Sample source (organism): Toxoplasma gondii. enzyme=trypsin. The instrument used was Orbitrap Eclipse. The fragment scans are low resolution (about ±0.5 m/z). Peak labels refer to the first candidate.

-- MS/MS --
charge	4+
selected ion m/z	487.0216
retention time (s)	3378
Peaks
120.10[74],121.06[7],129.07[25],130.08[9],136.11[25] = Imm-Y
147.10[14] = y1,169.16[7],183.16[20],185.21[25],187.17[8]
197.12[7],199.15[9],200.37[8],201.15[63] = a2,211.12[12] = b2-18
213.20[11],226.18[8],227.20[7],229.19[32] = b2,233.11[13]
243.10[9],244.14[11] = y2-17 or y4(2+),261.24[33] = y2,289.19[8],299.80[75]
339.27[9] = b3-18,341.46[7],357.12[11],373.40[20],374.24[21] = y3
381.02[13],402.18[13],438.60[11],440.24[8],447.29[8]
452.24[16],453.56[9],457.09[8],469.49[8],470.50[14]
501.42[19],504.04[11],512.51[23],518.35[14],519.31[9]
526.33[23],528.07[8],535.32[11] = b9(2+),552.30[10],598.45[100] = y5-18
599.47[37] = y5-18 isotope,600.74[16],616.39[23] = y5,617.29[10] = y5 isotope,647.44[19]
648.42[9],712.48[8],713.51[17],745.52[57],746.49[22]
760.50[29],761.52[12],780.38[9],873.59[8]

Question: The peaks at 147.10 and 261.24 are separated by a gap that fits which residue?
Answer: The gap amounts to 114.14; the matching residue is asparagine (N) at residue mass 114.04.

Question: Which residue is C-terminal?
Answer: Lysine (K).

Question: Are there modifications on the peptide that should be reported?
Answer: No modification to report.

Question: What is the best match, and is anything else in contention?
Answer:
- EVQKDKDLLPYEIINK [confident]